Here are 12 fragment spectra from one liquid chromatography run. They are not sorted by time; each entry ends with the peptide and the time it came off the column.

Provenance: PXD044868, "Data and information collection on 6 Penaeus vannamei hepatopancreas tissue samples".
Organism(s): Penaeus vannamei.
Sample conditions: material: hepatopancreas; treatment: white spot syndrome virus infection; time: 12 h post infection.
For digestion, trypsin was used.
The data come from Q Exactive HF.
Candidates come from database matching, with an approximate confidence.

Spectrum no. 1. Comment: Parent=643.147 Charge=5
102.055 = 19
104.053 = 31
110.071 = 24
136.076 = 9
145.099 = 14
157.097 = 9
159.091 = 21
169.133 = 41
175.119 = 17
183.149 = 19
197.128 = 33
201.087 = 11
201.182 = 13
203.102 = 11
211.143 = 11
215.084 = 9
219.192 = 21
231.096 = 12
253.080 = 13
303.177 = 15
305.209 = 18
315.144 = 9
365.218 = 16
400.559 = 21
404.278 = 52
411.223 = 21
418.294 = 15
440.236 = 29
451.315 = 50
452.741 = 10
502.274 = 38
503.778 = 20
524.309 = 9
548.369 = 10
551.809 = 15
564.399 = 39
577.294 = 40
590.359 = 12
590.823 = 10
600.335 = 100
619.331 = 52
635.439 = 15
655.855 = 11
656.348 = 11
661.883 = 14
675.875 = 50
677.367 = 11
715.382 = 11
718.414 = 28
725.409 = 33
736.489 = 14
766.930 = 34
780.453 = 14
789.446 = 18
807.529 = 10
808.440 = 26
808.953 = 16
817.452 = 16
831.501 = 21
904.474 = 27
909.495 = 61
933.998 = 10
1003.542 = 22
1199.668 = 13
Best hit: [iTRAQ8plex]-VWQIPDHGLVTTMTEPVVDLVHHQR
Confidence in the match: confident
Could also be: none
Explained peaks:
| m/z | ion |
|---|---|
| 102.055 | immonium E |
| 104.053 | immonium M |
| 110.071 | immonium H |
| 159.091 | immonium W |
| 169.133 | internal-PV-CO |
| 175.119 | y1 |
| 183.149 | internal-IP-CO |
| 197.128 | internal-PV |
| 203.102 | internal-TT |
| 211.143 | internal-IP |
| 231.096 | internal-TE |
| 303.177 | y2 |
| 305.209 | whole tag |
| 315.144 | internal-WQ |
| 400.559 | y10+++ |
| 404.278 | b1 |
| 411.223 | internal-PVVD |
| 440.236 | y3 |
| 452.741 | y7++ |
| 502.274 | y8++ |
| 524.309 | internal-PVVDL |
| 551.809 | y9++ |
| 577.294 | y4 |
| 590.359 | b2 |
| 590.823 | b7++ |
| 600.335 | y10++ |
| 619.331 | b8++ |
| 655.855 | y11-H2O++ |
| 656.348 | y11-NH3++ |
| 675.875 | b9++ |
| 715.382 | y12++ |
| 718.414 | b3 |
| 725.409 | b10++ |
| 766.930 | b11-H2O++ |
| 789.446 | y6 |
| 817.452 | b12-H2O++ |
| 831.501 | b4 |
| 904.474 | y7 |
| 1003.542 | y8 |
| 1199.668 | y10 |
Recorded at 53.5 min

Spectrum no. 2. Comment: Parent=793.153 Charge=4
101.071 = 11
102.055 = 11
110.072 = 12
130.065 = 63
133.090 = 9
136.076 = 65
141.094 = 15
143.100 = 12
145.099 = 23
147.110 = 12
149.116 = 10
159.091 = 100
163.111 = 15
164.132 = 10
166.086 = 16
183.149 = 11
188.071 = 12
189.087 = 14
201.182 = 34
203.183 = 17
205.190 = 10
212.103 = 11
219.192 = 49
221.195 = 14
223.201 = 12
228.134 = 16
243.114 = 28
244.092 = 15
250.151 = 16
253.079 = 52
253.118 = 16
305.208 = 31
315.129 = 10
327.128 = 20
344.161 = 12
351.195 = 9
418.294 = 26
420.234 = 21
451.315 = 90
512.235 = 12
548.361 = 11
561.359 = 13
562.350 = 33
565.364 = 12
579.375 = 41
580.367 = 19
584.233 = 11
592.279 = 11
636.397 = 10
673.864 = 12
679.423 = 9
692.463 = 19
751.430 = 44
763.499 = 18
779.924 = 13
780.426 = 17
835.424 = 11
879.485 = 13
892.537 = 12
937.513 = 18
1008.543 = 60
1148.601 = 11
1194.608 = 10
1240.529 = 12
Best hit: [iTRAQ8plex]-LFADWAWTAQDVDPNDQEAIQK[iTRAQ8plex]
Confidence in the match: confident
Could also be: none
Explained peaks:
| m/z | ion |
|---|---|
| 101.071 | immonium Q |
| 102.055 | immonium E |
| 159.091 | immonium W |
| 315.129 | internal-AQD |
| 327.128 | internal-DPN |
| 418.294 | b1 |
| 451.315 | y1 |
| 562.350 | y2-NH3 |
| 565.364 | b2 |
| 579.375 | y2 |
| 584.233 | internal-PNDQE |
| 636.397 | b3 |
| 673.864 | y9++ |
| 692.463 | y3 |
| 751.430 | b4 |
| 763.499 | y4 |
| 892.537 | y5 |
| 937.513 | b5 |
| 1008.543 | b6 |
| 1194.608 | b7 |
Recorded at 55.5 min

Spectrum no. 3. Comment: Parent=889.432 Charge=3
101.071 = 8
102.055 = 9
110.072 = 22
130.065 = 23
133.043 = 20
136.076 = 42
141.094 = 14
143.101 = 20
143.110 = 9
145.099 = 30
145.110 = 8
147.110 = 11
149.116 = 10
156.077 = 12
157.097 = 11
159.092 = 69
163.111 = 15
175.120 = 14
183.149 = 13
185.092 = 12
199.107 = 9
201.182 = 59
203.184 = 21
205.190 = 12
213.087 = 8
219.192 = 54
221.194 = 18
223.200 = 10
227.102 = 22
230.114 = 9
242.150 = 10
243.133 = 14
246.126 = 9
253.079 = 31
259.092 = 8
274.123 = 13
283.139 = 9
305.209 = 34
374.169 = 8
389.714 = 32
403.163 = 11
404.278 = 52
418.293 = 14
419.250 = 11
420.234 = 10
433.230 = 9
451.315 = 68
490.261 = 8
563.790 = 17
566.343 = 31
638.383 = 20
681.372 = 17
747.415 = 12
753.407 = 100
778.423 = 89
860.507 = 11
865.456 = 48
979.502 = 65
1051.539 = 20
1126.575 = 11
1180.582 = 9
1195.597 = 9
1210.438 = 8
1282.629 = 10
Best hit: [iTRAQ8plex]-VYADPEFSC[Carbamidomethyl]LEWSPDDK[iTRAQ8plex]
Confidence in the match: confident
Could also be: none
Explained peaks:
| m/z | ion |
|---|---|
| 102.055 | immonium E |
| 133.043 | immonium C(cam) |
| 136.076 | immonium Y |
| 157.097 | internal-SP-CO |
| 159.092 | immonium W |
| 185.092 | internal-SP |
| 199.107 | internal-PE-CO |
| 213.087 | internal-DP |
| 227.102 | internal-PE |
| 243.133 | internal-LE |
| 246.126 | internal-C[Carbamidomethyl]L-CO |
| 274.123 | internal-C[Carbamidomethyl]L |
| 374.169 | internal-PEF |
| 389.714 | y4++ |
| 403.163 | internal-C[Carbamidomethyl]LE |
| 404.278 | b1 |
| 433.230 | y5++ |
| 451.315 | y1 |
| 566.343 | y2 |
| 638.383 | b3 |
| 681.372 | y3 |
| 753.407 | b4 |
| 778.423 | y4 |
| 865.456 | y5 |
| 979.502 | b6 |
| 1051.539 | y6 |
| 1126.575 | b7 |
| 1180.582 | y7 |
| 1195.597 | b8-H2O |
Recorded at 50.2 min

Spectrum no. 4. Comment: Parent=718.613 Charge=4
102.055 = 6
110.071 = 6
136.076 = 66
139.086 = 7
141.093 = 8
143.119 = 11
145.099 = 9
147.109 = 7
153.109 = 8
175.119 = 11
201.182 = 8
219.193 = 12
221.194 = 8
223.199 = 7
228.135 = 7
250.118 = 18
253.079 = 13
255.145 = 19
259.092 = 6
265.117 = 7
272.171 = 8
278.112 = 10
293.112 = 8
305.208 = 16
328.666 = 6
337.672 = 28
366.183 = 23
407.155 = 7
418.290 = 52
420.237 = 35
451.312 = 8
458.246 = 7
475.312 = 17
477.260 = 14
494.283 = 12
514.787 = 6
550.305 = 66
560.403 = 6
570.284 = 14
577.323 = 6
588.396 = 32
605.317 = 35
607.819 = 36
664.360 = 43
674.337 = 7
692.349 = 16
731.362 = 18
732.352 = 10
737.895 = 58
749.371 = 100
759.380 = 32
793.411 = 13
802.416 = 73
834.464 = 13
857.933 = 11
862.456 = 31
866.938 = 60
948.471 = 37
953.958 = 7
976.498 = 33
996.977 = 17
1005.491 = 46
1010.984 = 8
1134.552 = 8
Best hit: [iTRAQ8plex]-DGQSGINYEEFLDALRPSMTAPR
Confidence in the match: confident
Could also be: none
Explained peaks:
| m/z | ion |
|---|---|
| 102.055 | immonium E |
| 136.076 | immonium Y |
| 175.119 | y1 |
| 228.135 | internal-IN |
| 250.118 | internal-NY-CO |
| 255.145 | y2-NH3 |
| 259.092 | internal-EE |
| 265.117 | internal-YE-CO |
| 272.171 | y2 |
| 278.112 | internal-NY |
| 293.112 | internal-YE |
| 407.155 | internal-NYE |
| 420.237 | b1 |
| 458.246 | y8++ |
| 477.260 | b2 |
| 514.787 | y9++ |
| 550.305 | y10++ |
| 577.323 | a3 |
| 605.317 | b3 |
| 607.819 | y11++ |
| 664.360 | y12++ |
| 674.337 | b4-H2O |
| 692.349 | b4 |
| 731.362 | b5-H2O |
| 732.352 | b5-NH3 |
| 737.895 | y13++ |
| 749.371 | b5 |
| 759.380 | y7 |
| 793.411 | y14-H2O++ |
| 802.416 | y14++ |
| 834.464 | a6 |
| 857.933 | y15-H2O++ |
| 862.456 | b6 |
| 866.938 | y15++ |
| 948.471 | y16++ |
| 976.498 | b7 |
| 996.977 | y17-NH3++ |
| 1005.491 | y17++ |
Recorded at 54.2 min

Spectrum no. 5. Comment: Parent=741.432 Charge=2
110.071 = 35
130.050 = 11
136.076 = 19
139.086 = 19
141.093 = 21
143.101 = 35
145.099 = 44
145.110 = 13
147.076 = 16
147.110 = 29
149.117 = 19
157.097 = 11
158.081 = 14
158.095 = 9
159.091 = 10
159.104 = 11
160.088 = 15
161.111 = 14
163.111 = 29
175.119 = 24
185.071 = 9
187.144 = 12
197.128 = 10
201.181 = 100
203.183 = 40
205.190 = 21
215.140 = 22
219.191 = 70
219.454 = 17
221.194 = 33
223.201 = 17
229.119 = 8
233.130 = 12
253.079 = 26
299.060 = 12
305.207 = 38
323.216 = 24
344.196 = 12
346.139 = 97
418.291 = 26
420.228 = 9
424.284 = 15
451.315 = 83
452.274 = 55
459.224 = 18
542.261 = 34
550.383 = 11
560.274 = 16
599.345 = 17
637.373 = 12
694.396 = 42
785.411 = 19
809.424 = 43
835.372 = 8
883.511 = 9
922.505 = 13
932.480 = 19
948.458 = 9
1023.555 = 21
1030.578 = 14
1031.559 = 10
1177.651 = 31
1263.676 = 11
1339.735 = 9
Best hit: [iTRAQ8plex]-FFGEFVK[iTRAQ8plex]
Confidence in the match: fairly confident
Could also be: none
Explained peaks:
| m/z | ion |
|---|---|
| 424.284 | a1 |
| 451.315 | y1 |
| 452.274 | b1 |
| 550.383 | y2 |
| 599.345 | b2 |
| 785.411 | b4 |
| 883.511 | y5 |
| 932.480 | b5 |
| 1030.578 | y6 |
| 1031.559 | b6 |
Recorded at 51.4 min

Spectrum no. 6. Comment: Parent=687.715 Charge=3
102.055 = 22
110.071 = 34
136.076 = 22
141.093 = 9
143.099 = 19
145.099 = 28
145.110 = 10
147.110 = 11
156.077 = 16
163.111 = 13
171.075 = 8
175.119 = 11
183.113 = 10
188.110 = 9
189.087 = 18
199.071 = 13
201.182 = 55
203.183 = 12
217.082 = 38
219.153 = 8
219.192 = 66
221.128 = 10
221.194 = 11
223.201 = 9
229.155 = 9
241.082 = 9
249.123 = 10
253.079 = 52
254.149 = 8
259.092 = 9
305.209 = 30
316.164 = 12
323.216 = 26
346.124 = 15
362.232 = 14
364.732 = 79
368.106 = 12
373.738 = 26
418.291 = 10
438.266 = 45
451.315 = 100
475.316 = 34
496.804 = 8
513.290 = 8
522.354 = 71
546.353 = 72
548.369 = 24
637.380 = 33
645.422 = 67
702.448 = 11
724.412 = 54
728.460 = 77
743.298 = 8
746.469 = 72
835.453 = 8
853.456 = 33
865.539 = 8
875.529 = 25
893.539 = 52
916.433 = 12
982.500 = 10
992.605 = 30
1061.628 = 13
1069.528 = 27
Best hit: [iTRAQ8plex]-GLAVTFVSEESDAK[iTRAQ8plex]
Confidence in the match: confident
Could also be: none
Explained peaks:
| m/z | ion |
|---|---|
| 102.055 | immonium E |
| 189.087 | internal-SE-CO |
| 199.071 | internal-SE-H2O |
| 217.082 | internal-SE |
| 221.128 | internal-TF-CO |
| 241.082 | internal-EE-H2O |
| 249.123 | internal-TF |
| 259.092 | internal-EE |
| 305.209 | whole tag |
| 346.124 | internal-SEE |
| 362.232 | b1 |
| 451.315 | y1 |
| 475.316 | b2 |
| 522.354 | y2 |
| 546.353 | b3 |
| 637.380 | y3 |
| 645.422 | b4 |
| 724.412 | y4 |
| 728.460 | b5-H2O |
| 746.469 | b5 |
| 853.456 | y5 |
| 865.539 | a6 |
| 875.529 | b6-H2O |
| 893.539 | b6 |
| 982.500 | y6 |
| 992.605 | b7 |
| 1061.628 | b8-H2O |
| 1069.528 | y7 |
Recorded at 43.5 min

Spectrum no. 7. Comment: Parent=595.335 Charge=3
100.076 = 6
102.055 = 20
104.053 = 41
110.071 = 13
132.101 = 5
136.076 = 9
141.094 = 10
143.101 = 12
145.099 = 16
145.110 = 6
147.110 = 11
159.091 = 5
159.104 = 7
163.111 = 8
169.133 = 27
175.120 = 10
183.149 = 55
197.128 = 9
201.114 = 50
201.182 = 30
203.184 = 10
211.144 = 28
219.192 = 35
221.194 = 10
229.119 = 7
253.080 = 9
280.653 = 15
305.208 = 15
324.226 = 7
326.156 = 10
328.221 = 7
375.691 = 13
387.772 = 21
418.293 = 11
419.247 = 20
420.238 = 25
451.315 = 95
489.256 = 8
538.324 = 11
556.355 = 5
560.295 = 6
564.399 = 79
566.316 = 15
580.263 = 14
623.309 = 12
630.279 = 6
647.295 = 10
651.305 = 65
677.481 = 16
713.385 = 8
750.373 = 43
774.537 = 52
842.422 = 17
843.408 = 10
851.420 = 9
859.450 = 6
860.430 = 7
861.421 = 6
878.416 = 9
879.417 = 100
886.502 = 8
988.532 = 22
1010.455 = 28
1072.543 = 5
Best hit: [iTRAQ8plex]-DC[Carbamidomethyl]AVEMPILK[iTRAQ8plex]
Confidence in the match: confident
Could also be: none
Explained peaks:
| m/z | ion |
|---|---|
| 102.055 | immonium E |
| 104.053 | immonium M |
| 183.149 | internal-PI-CO |
| 211.144 | internal-PI |
| 229.119 | internal-VE |
| 324.226 | internal-PIL |
| 387.772 | y4++ |
| 420.238 | b1 |
| 451.315 | y1 |
| 564.399 | y2 |
| 580.263 | b2 |
| 623.309 | a3 |
| 651.305 | b3 |
| 677.481 | y3 |
| 750.373 | b4 |
| 774.537 | y4 |
| 851.420 | a5 |
| 879.417 | b5 |
| 1010.455 | b6 |
Recorded at 42.7 min

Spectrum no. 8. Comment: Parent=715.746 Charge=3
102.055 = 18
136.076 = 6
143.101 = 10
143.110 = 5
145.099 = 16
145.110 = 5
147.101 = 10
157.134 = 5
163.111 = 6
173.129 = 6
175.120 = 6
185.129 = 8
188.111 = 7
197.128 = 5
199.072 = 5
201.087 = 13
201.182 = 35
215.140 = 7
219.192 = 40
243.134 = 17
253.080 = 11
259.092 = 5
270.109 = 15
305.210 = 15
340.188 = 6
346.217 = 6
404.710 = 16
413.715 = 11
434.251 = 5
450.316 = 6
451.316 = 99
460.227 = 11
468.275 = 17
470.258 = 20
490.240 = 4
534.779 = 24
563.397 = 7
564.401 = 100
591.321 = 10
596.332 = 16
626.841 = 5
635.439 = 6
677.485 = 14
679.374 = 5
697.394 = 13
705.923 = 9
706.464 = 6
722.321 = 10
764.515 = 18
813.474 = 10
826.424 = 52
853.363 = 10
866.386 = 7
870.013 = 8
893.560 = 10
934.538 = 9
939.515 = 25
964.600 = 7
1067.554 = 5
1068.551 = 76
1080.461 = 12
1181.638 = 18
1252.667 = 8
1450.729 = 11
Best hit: [iTRAQ8plex]-YQTEIELAESILK[iTRAQ8plex]
Confidence in the match: confident
Could also be: none
Explained peaks:
| m/z | ion |
|---|---|
| 102.055 | immonium E |
| 136.076 | immonium Y |
| 157.134 | internal-LA-CO |
| 185.129 | internal-LA |
| 201.087 | internal-AE |
| 215.140 | internal-EI-CO |
| 243.134 | internal-EI |
| 305.210 | whole tag |
| 451.316 | y1 |
| 468.275 | b1 |
| 564.401 | y2 |
| 596.332 | b2 |
| 677.485 | y3 |
| 679.374 | b3-H2O |
| 697.394 | b3 |
| 764.515 | y4 |
| 826.424 | b4 |
| 893.560 | y5 |
| 939.515 | b5 |
| 964.600 | y6 |
| 1068.551 | b6 |
| 1181.638 | b7 |
| 1252.667 | b8 |
| 1450.729 | b10-H2O |
Recorded at 55.6 min

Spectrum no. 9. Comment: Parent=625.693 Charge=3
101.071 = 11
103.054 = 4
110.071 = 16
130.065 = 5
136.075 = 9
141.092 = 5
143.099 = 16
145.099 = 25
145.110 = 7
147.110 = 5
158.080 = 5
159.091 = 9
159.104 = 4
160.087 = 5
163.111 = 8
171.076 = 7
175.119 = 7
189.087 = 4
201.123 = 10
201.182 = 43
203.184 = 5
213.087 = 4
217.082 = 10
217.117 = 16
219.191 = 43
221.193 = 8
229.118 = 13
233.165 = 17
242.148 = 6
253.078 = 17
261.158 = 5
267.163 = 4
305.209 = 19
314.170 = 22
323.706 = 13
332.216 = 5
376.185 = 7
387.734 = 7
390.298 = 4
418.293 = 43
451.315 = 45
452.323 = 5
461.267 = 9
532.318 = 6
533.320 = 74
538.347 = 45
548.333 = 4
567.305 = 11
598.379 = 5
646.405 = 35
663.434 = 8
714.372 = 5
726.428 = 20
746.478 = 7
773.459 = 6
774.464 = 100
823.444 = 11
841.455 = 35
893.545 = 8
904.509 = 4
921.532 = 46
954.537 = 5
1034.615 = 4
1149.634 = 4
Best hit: [iTRAQ8plex]-IDLQFIDTSSK[iTRAQ8plex]
Confidence in the match: confident
Could also be: none
Explained peaks:
| m/z | ion |
|---|---|
| 101.071 | immonium Q |
| 171.076 | internal-TS-H2O |
| 189.087 | internal-TS |
| 201.123 | internal-DL-CO |
| 217.082 | internal-DT |
| 229.118 | internal-DL |
| 233.165 | internal-FI-CO |
| 242.148 | internal-LQ |
| 261.158 | internal-FI |
| 305.209 | whole tag |
| 376.185 | internal-FID |
| 390.298 | a1 |
| 418.293 | b1 |
| 451.315 | y1 |
| 533.320 | b2 |
| 538.347 | y2 |
| 646.405 | b3 |
| 726.428 | y4 |
| 774.464 | b4 |
| 823.444 | y5-H2O |
| 841.455 | y5 |
| 904.509 | b5-NH3 |
| 921.532 | b5 |
| 954.537 | y6 |
| 1034.615 | b6 |
| 1149.634 | b7 |
Recorded at 46.3 min

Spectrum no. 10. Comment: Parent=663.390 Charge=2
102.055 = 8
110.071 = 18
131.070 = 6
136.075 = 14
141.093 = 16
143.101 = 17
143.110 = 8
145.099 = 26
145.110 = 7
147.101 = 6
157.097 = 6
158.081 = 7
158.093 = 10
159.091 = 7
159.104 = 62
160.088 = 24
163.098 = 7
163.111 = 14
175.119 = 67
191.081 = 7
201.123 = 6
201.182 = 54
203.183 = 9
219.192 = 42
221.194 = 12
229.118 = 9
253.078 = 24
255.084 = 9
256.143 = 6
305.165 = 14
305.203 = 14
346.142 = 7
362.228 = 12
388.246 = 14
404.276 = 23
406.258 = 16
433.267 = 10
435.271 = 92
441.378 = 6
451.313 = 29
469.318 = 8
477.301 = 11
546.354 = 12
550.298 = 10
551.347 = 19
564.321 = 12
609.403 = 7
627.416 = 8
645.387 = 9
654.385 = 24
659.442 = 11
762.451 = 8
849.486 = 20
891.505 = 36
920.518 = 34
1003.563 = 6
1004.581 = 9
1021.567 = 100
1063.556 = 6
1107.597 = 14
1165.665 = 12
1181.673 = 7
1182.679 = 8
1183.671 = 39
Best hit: [iTRAQ8plex]-TASVLDLFR
Confidence in the match: confident
Could also be: none
Explained peaks:
| m/z | ion |
|---|---|
| 158.093 | y1-NH3 |
| 175.119 | y1 |
| 305.165 | y2-NH3 |
| 406.258 | b1 |
| 435.271 | y3 |
| 477.301 | b2 |
| 550.298 | y4 |
| 564.321 | b3 |
| 645.387 | b4-H2O |
| 654.385 | parent-H2O++ |
| 762.451 | y6 |
| 849.486 | y7 |
| 891.505 | b6 |
| 920.518 | y8 |
| 1004.581 | b7 |
Recorded at 54.2 min

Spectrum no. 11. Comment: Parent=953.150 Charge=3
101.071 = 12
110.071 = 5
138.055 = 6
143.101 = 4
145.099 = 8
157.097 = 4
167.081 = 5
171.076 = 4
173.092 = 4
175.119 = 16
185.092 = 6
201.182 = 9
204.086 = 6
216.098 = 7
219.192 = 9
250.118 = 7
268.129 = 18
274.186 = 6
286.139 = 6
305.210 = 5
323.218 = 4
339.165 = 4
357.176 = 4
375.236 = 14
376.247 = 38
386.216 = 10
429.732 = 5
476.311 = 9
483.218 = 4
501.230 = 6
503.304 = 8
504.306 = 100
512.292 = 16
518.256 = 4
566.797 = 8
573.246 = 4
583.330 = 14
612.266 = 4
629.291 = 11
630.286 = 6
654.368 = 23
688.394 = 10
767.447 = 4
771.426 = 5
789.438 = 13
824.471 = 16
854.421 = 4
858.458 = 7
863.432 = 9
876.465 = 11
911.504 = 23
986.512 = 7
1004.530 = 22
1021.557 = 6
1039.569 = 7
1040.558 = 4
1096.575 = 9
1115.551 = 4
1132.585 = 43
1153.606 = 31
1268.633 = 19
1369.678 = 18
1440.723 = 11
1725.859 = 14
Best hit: [iTRAQ8plex]-AQPSTSQQPSTATDGGQSGIAAHTVR
Confidence in the match: confident
Could also be: none
Explained peaks:
| m/z | ion |
|---|---|
| 101.071 | immonium Q |
| 110.071 | immonium H |
| 157.097 | internal-PS-CO |
| 167.081 | internal-PS-H2O |
| 173.092 | internal-TA |
| 175.119 | y1 |
| 185.092 | internal-PS |
| 216.098 | internal-SQ |
| 268.129 | internal-PST-H2O |
| 274.186 | y2 |
| 286.139 | internal-PST |
| 305.210 | whole tag |
| 357.176 | internal-PSTA |
| 375.236 | y3 |
| 376.247 | b1 |
| 476.311 | a2 |
| 501.230 | internal-PSTSQ |
| 504.306 | b2 |
| 512.292 | y4 |
| 583.330 | y5 |
| 629.291 | internal-PSTSQQ |
| 654.368 | y6 |
| 688.394 | b4 |
| 767.447 | y7 |
| 771.426 | b5-H2O |
| 789.438 | b5 |
| 824.471 | y8 |
| 854.421 | y18-H2O++ |
| 858.458 | b6-H2O |
| 863.432 | y18++ |
| 876.465 | b6 |
| 911.504 | y9 |
| 986.512 | b7-H2O |
| 1004.530 | b7 |
| 1021.557 | y10-H2O |
| 1039.569 | y10 |
| 1096.575 | y11 |
| 1115.551 | b8-NH3 |
| 1132.585 | b8 |
| 1153.606 | y12 |
| 1268.633 | y13 |
| 1369.678 | y14 |
| 1440.723 | y15 |
| 1725.859 | y18 |
Recorded at 22.9 min

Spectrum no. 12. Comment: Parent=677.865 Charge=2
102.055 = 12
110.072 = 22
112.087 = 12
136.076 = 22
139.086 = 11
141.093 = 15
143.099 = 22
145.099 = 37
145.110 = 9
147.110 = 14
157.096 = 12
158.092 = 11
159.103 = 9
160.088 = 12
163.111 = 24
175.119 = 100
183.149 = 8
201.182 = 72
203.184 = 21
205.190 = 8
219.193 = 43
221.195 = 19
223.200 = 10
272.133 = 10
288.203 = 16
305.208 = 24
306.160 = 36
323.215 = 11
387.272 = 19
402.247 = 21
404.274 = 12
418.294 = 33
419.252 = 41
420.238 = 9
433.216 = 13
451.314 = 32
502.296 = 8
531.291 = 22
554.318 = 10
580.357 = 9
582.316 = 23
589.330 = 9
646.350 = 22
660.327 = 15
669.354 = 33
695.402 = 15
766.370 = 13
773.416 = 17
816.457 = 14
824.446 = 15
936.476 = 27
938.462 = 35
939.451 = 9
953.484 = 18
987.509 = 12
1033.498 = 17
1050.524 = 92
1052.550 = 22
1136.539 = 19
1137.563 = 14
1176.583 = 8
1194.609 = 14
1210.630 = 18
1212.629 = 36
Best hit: [iTRAQ8plex]-NYIEELNR
Confidence in the match: confident
Could also be: none
Explained peaks:
| m/z | ion |
|---|---|
| 102.055 | immonium E |
| 112.087 | immonium R-NH3 |
| 136.076 | immonium Y |
| 158.092 | y1-NH3 |
| 175.119 | y1 |
| 272.133 | y2-NH3 |
| 402.247 | y3 |
| 419.252 | b1 |
| 531.291 | y4 |
| 554.318 | a2 |
| 582.316 | b2 |
| 660.327 | y5 |
| 669.354 | parent-NH3++ |
| 695.402 | b3 |
| 773.416 | y6 |
| 824.446 | b4 |
| 936.476 | y7 |
| 953.484 | b5 |
Recorded at 35.0 min